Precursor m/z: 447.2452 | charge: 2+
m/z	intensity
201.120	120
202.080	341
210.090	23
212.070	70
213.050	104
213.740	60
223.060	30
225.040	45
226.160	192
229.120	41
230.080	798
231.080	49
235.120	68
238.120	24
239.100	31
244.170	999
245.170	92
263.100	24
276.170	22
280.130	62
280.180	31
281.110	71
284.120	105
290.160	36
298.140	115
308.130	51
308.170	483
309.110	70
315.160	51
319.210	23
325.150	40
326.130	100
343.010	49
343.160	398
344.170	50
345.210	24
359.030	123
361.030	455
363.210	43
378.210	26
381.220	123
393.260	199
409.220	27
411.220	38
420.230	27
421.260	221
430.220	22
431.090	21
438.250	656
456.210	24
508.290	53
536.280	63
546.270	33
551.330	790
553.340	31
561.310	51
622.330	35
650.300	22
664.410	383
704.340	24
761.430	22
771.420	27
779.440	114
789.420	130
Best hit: NDLLGHPK (50%); alternatively NDILGHPK (50%)
Identified fragments under the best match:
244.170  y2
230.080  b2
551.330  y5
438.250  y4
308.170  int(LGH)
343.160  b3
664.410  y6
202.080  a2
381.220  y3
779.440  y7
213.050  b2-NH3
326.130  b3-NH3
212.070  b2-H2O
235.120  int(HP)
315.160  a3
229.120  int(DL)
325.150  b3-H2O
761.430  y7-H2O
276.170  y5++

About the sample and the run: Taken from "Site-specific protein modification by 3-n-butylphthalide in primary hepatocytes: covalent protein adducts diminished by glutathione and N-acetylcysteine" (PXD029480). Taxon: Rattus norvegicus. The study compares the hepatotoxicity of 3-n-butylphthalide and its major metabolites in primary human and rat hepatocytes, and maps covalent protein adducts formed by the reactive metabolite 3-OH-NBP. It also tests whether glutathione or N-acetylcysteine reduces these adducts. The single deposited run appears to be a control sample from rat hepatocytes. Cleaved with trypsin. Analysis was carried out on Q Exactive HF-X.